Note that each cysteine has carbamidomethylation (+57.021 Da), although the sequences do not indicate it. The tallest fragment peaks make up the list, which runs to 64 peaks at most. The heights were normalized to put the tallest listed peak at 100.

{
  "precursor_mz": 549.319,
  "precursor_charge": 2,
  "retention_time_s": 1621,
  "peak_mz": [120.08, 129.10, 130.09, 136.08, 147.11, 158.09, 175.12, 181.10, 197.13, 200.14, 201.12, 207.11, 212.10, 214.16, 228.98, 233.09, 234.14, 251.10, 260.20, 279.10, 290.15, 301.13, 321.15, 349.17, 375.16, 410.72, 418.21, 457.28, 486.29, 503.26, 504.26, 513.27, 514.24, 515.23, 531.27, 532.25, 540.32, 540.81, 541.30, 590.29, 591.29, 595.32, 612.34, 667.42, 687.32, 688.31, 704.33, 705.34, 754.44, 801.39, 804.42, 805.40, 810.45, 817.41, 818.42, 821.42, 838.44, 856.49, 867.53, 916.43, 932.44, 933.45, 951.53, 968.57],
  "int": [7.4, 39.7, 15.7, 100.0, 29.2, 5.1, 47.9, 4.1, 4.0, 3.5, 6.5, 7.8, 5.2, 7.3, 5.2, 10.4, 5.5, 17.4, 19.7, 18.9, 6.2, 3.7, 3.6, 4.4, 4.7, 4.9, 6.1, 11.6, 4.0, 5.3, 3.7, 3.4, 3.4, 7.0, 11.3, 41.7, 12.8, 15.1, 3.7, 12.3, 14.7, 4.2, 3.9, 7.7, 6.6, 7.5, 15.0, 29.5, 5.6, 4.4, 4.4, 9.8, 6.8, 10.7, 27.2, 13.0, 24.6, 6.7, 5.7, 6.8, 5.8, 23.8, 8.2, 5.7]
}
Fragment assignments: 147.11 = y1 +K, 260.20 = y2 +L, 486.29 = y4 +PE, 856.49 = y7 +DRV, 513.27 = b4, 612.34 = b5 +V, 838.44 = b7 +PE, 951.53 = b8 +L, 129.10 = y1-H2O, 130.09 = y1-NH3, 595.32 = b5-NH3, 821.42 = b7-NH3, 410.72 = b7-H2O++, 214.16 = a2, 810.45 = a7, 540.32 = prec-H2O++, 540.81 = prec-NH3++
Potential peptides:
1) QIDRVPELK (confidence 0.99)
Mods: none; Formula: C48H84N14O15; Explained intensity: 28%; Cleavages seen: 5 of 8; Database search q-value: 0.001; Measured neutral mass: 1096.623 Da; Order not fixed by the main ion series: Q1-I2, D3-R4, P6-E7
Another precursor seems to contribute: KTLSPLPNVK (2+, m/z 548.84): 457.28 = y4, 667.42 = y6, 754.44 = y7, 867.53 = y8, 968.57 = y9

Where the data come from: Protease: trypsin. Acquisition details: instrument Orbitrap Exploris 480, fragmentation HCD.